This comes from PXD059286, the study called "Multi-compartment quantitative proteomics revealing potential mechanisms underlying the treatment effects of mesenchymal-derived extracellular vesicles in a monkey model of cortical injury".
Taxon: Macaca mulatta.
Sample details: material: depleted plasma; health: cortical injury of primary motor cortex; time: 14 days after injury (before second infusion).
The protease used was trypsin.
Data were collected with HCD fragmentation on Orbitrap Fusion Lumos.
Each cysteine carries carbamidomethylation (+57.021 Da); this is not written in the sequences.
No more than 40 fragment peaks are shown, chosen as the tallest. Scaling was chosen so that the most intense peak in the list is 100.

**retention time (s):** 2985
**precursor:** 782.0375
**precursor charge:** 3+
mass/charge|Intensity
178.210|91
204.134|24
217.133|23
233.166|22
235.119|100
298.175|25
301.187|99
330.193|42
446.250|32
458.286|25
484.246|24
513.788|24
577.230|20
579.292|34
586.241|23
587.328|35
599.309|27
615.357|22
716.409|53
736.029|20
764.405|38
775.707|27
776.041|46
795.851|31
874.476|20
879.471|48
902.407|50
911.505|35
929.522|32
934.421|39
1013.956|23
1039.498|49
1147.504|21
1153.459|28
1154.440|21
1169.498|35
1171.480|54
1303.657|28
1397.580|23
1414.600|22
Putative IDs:
- HPLKPDIQPFPQSASESCPGK with an aluminium ion in place of three protons (+23.958 Da); the site is not settled	40%
Measured neutral mass: 2343.091 Da
Peak labels: {"204.134": "y(2)+", "301.187": "y(3)+", "1171.480": "y(11)+", "586.241": "y(11)++", "235.119": "b(2)+", "929.522": "b(8)+", "513.788": "b(9)++", "587.328": "b(10)++", "1153.459": "y(11)-H2O+", "1154.440": "y(11)-NH3+", "577.230": "y(11)-H2O++", "1397.580": "y(13)-H2O+", "330.193": "b(3)-H2O+", "458.286": "b(4)-H2O+", "911.505": "b(8)-H2O+", "1013.956": "b(18)-NH3++", "776.041": "precursor-H2O+++"}